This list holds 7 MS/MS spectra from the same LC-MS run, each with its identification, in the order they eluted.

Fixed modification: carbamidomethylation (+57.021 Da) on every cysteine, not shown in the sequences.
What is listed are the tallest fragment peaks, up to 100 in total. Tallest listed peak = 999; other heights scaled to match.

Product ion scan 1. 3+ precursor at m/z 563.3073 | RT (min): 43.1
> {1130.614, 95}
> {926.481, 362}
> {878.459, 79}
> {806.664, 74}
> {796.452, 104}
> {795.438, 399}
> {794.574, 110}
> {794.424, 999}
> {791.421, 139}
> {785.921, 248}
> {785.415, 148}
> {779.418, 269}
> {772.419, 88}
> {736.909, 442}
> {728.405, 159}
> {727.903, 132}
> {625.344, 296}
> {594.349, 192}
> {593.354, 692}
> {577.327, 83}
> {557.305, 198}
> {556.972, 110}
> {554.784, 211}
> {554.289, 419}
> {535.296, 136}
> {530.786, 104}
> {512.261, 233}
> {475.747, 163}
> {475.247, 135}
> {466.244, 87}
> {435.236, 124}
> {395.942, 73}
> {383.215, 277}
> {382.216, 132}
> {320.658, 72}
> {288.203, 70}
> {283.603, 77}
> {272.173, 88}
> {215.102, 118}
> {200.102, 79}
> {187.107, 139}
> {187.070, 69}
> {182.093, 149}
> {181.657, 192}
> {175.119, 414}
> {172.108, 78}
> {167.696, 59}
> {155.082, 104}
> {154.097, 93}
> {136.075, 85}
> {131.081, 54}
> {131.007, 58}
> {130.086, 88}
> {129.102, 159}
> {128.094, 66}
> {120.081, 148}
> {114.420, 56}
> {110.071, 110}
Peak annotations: 794.424 (y14^2), 736.909 (y13^2), 175.119 (y1), 795.438 (y7), 625.344 (y5), 383.215 (y3), 785.921 (y14-H2O^2 13C), 512.261 (y4), 557.305 (b5), 475.747 (b9^2 13C), 728.405 (y13-NH3^2), 785.415 (y14-H2O^2), 187.107 (a2), 791.421 (b7), 475.247 (b9^2), 727.903 (y13-H2O^2), 215.102 (b2), 556.972 (precursor-H2O^3), 110.071 (Imm-H), 1130.614 (y10), 466.244 (b9-H2O^2)
Candidate peptides:
- VDSVRPHTGLLEAHR via the M+1 peak: 0.99
Elemental formula: C72H119N25O22 | Matched intensity: 50% | Cleavages seen: 10 of 14

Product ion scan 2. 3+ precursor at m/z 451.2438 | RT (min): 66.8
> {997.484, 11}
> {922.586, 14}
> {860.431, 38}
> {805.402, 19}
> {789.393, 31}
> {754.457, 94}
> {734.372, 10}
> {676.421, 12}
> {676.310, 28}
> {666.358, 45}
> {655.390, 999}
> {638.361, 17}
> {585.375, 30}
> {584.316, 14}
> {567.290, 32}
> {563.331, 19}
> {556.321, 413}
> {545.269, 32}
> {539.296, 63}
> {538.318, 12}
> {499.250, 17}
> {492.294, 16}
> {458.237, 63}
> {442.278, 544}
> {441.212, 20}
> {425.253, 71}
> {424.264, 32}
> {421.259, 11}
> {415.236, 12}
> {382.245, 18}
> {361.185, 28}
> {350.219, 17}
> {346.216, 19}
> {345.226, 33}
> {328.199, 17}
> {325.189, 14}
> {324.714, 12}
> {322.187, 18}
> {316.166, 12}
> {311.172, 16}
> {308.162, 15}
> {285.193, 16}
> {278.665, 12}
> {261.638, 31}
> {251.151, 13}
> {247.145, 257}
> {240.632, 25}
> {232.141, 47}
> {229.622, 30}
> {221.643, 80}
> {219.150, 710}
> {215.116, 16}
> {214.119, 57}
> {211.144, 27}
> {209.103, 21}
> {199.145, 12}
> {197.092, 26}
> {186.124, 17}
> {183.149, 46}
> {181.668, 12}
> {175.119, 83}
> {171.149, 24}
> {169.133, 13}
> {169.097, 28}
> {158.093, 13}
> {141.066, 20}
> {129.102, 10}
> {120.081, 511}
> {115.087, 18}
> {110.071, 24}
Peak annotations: 175.119 (y1), 458.237 (y4), 860.431 (y8), 545.269 (y5), 789.393 (y7), 229.622 (y4^2), 676.310 (y6), 361.185 (y3), 110.071 (Imm-H), 441.212 (y4-NH3), 563.331 (b6), 115.087 (a2), 499.250 (y9^2), 492.294 (b5), 158.093 (y1-NH3), 676.421 (b7), 997.484 (y9)
Candidate peptides:
- AAVLHALMSPGER: 0.90
Elemental formula: C58H98N18O17S | Matched intensity: 9% | Cleavages seen: 8 of 12

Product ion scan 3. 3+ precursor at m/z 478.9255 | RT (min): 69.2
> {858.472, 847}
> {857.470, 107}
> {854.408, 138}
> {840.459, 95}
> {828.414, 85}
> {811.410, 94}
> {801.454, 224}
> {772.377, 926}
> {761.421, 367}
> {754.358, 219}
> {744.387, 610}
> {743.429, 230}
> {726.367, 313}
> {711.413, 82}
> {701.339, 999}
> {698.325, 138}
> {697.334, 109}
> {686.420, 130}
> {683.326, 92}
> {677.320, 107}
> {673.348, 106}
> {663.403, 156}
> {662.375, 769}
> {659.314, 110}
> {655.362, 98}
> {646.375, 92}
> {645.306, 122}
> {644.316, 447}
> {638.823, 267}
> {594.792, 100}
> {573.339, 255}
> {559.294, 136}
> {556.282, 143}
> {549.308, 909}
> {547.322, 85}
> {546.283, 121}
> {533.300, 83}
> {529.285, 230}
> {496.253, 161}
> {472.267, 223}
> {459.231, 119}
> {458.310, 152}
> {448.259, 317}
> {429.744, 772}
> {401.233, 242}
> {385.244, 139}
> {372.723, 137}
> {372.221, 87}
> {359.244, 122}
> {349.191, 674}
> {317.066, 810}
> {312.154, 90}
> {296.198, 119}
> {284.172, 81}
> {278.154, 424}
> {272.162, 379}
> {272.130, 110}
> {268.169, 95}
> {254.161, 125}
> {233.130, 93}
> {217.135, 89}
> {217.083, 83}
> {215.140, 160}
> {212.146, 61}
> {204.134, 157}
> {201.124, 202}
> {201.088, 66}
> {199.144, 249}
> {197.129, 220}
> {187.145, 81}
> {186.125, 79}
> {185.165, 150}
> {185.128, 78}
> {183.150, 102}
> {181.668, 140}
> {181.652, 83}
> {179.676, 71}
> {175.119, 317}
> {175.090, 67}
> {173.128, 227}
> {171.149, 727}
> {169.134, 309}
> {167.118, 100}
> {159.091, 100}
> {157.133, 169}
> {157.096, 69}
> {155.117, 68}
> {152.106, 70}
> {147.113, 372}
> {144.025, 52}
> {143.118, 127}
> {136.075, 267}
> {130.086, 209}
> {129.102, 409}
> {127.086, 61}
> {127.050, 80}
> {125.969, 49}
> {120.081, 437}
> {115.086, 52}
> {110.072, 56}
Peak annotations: 701.339 (b7), 772.377 (b8), 549.308 (y5), 349.191 (y3), 644.316 (b6), 120.081 (Imm-F), 278.154 (y2), 129.102 (y1-H2O), 272.162 (int. TVA), 147.113 (y1), 448.259 (y4), 401.233 (b3), 529.285 (b5), 472.267 (b4), 754.358 (b8-H2O), 130.086 (y1-NH3), 385.244 (int. ALTV), 254.161 (b2), 673.348 (a7), 683.326 (b7-H2O)
Candidate peptides:
- RPFAGDGALTVAMK via the M+1 peak: 0.99
Elemental formula: C63H104N18O18S | Matched intensity: 36% | Cleavages seen: 12 of 13

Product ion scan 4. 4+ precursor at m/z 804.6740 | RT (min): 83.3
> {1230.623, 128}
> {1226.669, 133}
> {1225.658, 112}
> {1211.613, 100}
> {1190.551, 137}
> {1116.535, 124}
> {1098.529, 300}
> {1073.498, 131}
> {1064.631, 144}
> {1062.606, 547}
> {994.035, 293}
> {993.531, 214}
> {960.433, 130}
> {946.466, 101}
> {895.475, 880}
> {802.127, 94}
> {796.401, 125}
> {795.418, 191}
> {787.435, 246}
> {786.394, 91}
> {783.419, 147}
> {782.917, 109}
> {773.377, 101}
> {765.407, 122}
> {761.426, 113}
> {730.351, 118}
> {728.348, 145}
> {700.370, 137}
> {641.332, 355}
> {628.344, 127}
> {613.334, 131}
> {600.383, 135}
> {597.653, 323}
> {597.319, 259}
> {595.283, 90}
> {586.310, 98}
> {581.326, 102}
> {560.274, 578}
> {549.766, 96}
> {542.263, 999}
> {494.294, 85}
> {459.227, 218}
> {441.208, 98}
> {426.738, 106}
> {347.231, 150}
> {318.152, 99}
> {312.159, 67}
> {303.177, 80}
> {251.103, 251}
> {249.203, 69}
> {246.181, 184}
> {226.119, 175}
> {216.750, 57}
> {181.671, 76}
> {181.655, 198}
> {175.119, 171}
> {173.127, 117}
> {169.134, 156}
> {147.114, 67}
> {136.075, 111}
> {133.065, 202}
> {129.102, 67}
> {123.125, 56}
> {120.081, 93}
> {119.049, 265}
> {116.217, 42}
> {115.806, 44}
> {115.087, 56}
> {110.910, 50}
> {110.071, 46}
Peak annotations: 895.475 (y16^2), 1062.606 (y10), 597.653 (y16^3 13C), 1098.529 (b10-H2O), 994.035 (y18^2 13C), 597.319 (y16^3), 993.531 (y18^2), 175.119 (y1), 783.419 (y14^2 13C), 600.383 (y6), 1226.669 (y11 13C), 613.334 (y11^2), 1116.535 (b10), 730.351 (b6), 173.127 (a2), 1225.658 (y11), 136.075 (Imm-Y), 782.917 (y14^2), 426.738 (y8^2), 1211.613 (b11-H2O), 549.766 (b10-H2O^2), 110.071 (Imm-H)
Candidate peptides:
- TVYQHTVEGTLPVPQTTHYPIHDAAVAIR via the M+1 peak: 0.90
Elemental formula: C145H224N40O43 | Matched intensity: 38% | Cleavages seen: 10 of 28

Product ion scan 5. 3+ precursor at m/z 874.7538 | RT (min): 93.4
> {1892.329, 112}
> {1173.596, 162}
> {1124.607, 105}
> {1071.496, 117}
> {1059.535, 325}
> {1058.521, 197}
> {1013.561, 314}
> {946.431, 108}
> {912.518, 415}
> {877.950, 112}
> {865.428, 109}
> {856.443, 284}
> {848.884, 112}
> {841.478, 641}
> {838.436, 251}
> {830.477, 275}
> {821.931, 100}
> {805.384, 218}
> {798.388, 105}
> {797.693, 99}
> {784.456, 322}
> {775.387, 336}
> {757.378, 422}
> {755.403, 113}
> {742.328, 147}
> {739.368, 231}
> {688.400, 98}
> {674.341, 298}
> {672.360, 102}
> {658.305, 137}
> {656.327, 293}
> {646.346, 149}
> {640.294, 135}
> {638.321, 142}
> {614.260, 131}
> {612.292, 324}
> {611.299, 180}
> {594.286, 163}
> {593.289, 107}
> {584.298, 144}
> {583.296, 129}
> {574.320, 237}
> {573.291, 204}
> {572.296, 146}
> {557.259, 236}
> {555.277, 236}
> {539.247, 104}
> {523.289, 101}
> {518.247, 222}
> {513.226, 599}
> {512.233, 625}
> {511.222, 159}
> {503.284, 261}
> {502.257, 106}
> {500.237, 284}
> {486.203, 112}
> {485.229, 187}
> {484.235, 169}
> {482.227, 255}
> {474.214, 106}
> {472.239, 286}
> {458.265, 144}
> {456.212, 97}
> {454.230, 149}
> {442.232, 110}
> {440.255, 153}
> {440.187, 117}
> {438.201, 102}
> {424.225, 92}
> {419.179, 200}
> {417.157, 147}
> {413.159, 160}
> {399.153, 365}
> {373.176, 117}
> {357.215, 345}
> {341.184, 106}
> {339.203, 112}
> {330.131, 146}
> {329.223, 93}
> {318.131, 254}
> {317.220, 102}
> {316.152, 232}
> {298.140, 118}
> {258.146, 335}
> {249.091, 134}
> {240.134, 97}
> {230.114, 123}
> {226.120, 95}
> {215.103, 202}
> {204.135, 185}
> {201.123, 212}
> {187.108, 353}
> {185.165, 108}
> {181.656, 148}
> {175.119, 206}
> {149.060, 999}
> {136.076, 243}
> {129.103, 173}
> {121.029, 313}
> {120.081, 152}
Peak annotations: 841.478 (y9), 512.233 (b5-H2O), 912.518 (y10), 399.153 (b4-H2O), 187.108 (a2), 784.456 (y8), 1013.561 (y11), 503.284 (y5), 136.076 (Imm-Y), 574.320 (y6), 316.152 (int. DSI), 215.103 (b2), 204.135 (y2), 129.103 (y1-H2O), 417.157 (b4), 330.131 (b3), 614.260 (int. PMAADQ), 230.114 (int. TAG), 298.140 (int. DSI-H2O), 339.203 (int. AGPL), 877.950 (y18^2), 486.203 (int. PMAAD), 1124.607 (y12-NH3), 317.220 (y3), 226.120 (int. AGP)
Candidate peptides:
- DVDSIYSSPMAADQQTAGPLAGELGK via the M+1 peak: 0.90
Elemental formula: C111H177N29O42S | Matched intensity: 29% | Cleavages seen: 12 of 25

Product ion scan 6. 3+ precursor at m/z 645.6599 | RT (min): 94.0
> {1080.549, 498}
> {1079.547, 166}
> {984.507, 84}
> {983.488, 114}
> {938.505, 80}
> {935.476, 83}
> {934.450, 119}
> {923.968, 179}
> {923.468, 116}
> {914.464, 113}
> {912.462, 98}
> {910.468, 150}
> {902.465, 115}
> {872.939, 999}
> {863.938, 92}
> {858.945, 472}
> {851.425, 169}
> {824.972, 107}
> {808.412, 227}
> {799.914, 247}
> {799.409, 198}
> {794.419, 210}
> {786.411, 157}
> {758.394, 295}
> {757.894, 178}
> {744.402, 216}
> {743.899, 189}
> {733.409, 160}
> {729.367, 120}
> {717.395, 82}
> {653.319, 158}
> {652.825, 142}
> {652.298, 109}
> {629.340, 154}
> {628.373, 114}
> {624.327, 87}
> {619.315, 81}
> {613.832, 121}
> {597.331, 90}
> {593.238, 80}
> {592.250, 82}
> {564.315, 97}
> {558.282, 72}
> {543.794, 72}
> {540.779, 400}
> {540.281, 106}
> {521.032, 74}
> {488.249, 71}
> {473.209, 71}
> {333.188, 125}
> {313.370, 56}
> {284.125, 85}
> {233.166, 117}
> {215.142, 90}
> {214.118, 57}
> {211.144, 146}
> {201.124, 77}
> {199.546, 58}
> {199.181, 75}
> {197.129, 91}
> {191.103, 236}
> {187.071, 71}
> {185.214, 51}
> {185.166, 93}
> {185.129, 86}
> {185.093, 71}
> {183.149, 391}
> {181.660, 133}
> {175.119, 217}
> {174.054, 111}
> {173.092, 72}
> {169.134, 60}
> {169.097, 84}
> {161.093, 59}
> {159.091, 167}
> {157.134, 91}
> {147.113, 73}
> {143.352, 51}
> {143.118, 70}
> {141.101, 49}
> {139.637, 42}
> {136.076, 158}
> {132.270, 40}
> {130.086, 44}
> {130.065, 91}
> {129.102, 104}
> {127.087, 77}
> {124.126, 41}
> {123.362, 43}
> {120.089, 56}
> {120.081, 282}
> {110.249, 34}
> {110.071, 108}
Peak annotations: 872.939 (b14^2), 758.394 (b12^2 13C), 799.914 (b13-NH3^2), 191.103 (y2), 808.412 (b13^2), 799.409 (b13-H2O^2), 923.968 (b15^2 13C), 757.894 (b12^2), 159.091 (Imm-W), 629.340 (b5), 652.825 (b10^2), 934.450 (b7), 923.468 (b15^2), 902.465 (y8), 914.464 (b15-H2O^2), 863.938 (b14-H2O^2), 984.507 (y9-NH3), 127.087 (b2-NH3^2), 173.092 (y2-H2O)
Candidate peptides:
- LRDLMSW[Dioxidation]VDRPITETA: 0.85
Elemental formula: C83H135N23O28S | Matched intensity: 30% | Cleavages seen: 8 of 15

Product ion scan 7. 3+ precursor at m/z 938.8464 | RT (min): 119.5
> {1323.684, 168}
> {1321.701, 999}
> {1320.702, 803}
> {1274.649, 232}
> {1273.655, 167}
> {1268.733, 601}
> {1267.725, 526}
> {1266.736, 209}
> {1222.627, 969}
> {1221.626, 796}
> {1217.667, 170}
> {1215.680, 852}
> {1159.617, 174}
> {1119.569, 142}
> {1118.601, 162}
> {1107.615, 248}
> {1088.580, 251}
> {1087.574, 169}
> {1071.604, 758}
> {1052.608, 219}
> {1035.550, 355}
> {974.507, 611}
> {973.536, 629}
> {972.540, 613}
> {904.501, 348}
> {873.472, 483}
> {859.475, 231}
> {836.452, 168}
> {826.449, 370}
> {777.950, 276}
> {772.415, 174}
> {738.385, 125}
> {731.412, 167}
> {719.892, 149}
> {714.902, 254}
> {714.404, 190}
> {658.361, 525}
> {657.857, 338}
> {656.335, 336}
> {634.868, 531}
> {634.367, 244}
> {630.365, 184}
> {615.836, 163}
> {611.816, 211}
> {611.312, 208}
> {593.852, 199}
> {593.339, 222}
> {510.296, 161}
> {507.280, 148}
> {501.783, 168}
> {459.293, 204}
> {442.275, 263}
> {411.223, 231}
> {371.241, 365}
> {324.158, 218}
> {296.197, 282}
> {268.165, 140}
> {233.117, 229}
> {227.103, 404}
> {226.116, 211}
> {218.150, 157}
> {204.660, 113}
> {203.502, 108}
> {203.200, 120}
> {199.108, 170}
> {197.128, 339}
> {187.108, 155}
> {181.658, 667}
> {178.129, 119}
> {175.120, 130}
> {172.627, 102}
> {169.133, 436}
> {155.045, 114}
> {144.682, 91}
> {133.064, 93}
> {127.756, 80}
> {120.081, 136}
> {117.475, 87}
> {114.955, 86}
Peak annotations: 1215.680 (y23^2), 974.507 (y9), 658.361 (b13^2 13C), 371.241 (y3), 904.501 (b9), 657.857 (b13^2), 442.275 (y4), 714.902 (b14^2 13C), 1088.580 (y10 13C), 1274.649 (y12 13C), 859.475 (y8), 593.339 (b12^2), 714.404 (b14^2), 630.365 (y6), 1087.574 (y10), 731.412 (y7), 1273.655 (y12), 175.120 (y1)
Candidate peptides:
- TGQPRPPAVPLAELLDALDQTTSAPVR via the M+1 peak: 0.99
Elemental formula: C123H205N35O40 | Matched intensity: 24% | Cleavages seen: 14 of 26
Probable co-eluting peptide: VSVWELLHAADVPEPVVVDEAVQLAK, 3+, precursor 938.51. Ions: 187.108 (b2), 218.150 (y2), 459.293 (y4), 873.472 (y8), 972.540 (y9), 1071.604 (y10), 1221.626 (b11), 1267.725 (y12), 1320.702 (b12)

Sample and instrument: The sample was sourced from Mycobacterium tuberculosis H37Rv. The protein sample was treated with trypsin for digestion. Spectra were acquired on Orbitrap Eclipse.